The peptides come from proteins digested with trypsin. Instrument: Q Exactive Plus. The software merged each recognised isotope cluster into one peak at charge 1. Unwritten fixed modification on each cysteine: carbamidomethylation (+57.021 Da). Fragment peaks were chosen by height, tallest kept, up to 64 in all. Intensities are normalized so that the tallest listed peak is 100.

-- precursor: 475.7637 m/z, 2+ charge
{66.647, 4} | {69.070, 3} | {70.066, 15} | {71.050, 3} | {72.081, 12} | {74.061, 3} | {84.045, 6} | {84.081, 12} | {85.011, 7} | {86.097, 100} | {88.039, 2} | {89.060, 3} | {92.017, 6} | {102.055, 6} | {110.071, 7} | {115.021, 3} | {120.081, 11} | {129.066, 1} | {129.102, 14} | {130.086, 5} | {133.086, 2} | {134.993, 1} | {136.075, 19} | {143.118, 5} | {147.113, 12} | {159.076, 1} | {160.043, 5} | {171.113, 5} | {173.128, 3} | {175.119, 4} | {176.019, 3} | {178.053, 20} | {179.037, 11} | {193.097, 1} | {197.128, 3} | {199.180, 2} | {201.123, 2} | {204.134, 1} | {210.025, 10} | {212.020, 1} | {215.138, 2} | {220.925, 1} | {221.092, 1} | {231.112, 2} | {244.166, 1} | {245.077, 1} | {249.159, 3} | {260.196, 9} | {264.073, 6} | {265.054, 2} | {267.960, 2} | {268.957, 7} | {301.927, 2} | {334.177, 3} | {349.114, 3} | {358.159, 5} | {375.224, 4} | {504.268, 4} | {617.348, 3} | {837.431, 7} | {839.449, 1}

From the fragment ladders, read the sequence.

The 2+ precursor ion, m/z 475.7637, has neutral mass 949.513 Da.

y fragments, read from the C-terminus, starting with one water and one proton (19.018):
y1 147.113: +128.095 = K
y2 260.196: +113.083 = L/I
y3 375.224: +115.028 = D
y4 504.268: +129.044 = E
y5 617.348: +113.080 = L/I
y7 837.431: +220.083 = tentatively G + Y, order unknown
Intact peptide (MH+) less the final y ion: 113.09 = L/I

b series, N-terminal end first, starting from the mass of a proton (1.007):
b2 171.113: +170.106 = tentatively A + V, or G + L/I, order unknown
b3 334.177: +163.064 = Y

The complement of y 837.431 lies 57.02 from b 171.113: G

The sequence assigned to this spectrum is IGYIEDLK, and its computed mass is 949.512 Da. Caveat: nothing in these steps tells L from I.

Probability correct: 0.99
Marked peaks: 86.10 imm L/I, 136.08 imm Y, 129.10 y_1-H2O, 84.08 imm K-NH3, 147.11 y_1, 260.20 y_2, 837.43 y_7, 102.06 imm E, 84.05 imm E-H2O, 171.11 b_2, 143.12 a_2, 130.09 y_1-NH3, 358.16 IED internal, 504.27 y_4, 375.22 y_3, 334.18 b_3, 617.35 y_5, 88.04 imm D, 245.08 ED internal, 193.10 GY-CO internal, 221.09 GY internal